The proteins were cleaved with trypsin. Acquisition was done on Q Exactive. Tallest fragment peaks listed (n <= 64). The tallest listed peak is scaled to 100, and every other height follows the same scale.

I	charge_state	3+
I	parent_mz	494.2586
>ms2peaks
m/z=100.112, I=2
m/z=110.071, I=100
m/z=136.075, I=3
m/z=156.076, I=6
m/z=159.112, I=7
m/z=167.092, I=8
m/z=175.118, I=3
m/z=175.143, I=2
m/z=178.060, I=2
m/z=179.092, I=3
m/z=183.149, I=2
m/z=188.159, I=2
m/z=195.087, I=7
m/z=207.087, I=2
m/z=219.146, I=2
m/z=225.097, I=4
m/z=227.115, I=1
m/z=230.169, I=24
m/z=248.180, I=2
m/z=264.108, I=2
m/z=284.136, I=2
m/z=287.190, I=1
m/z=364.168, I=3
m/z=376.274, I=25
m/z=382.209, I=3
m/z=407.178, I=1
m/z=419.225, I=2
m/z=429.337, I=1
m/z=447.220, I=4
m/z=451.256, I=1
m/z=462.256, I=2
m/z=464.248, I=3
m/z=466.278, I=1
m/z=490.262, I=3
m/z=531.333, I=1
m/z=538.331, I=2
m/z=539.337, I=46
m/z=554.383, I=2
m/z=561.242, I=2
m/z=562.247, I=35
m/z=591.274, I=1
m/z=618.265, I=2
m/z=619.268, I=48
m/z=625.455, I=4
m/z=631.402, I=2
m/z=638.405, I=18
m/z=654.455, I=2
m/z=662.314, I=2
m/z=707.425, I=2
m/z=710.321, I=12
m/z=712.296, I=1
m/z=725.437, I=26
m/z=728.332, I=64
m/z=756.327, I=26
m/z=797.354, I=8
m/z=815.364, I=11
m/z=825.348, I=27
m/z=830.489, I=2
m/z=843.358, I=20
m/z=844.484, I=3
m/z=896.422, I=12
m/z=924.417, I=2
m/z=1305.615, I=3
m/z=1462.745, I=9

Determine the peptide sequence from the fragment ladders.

Given a precursor m/z of 494.2586 and a charge of 3+, the neutral mass equals 1479.754 Da.

From the C-terminus, the y series, with water plus one proton (19.018) as its origin:
y1 376.274: +357.256 = K(+229.16)
y2 539.337: +163.063 = Y
y3 638.405: +99.068 = V
y4 725.437: +87.032 = S
From the end of the y ladder to the whole peptide (MH+): 755.32 = residues not identified by this step

With a proton (1.007) as the starting point, the b ladder from the N-terminus reads:
b1 287.190: +286.183 = G with the terminal +229.16
b2 447.220: +160.030 = C(+57.02)
b3 562.247: +115.027 = D
b4 619.268: +57.021 = G
b5 756.327: +137.059 = H
b6 843.358: +87.031 = S
Mass difference, last b ion to MH+ minus H2O: 619.39 = residues not identified by this step

Answer: the peptide is [TMT6plex]-GC[Carbamidomethyl]DGHSVYK[TMT6plex], with calculated mass 1479.755 Da.

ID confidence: high
Explained peaks:
H immonium	110.071
a5	728.332
b4	619.268
y2	539.337
b3	562.247
b6-H2O	825.348
b5	756.327
y4	725.437
y1	376.274
intact tag	230.169
b6	843.358
y3	638.405
a6	815.364
internal GH-CO	167.092
internal GH	195.087
b2	447.220
internal HS	225.097
Y immonium	136.075
y5-H2O	844.484
y4-H2O	707.425
b7-H2O	924.417
internal HS-H2O	207.087
a2	419.225
b1	287.190
a4	591.274
y6-H2O++	451.256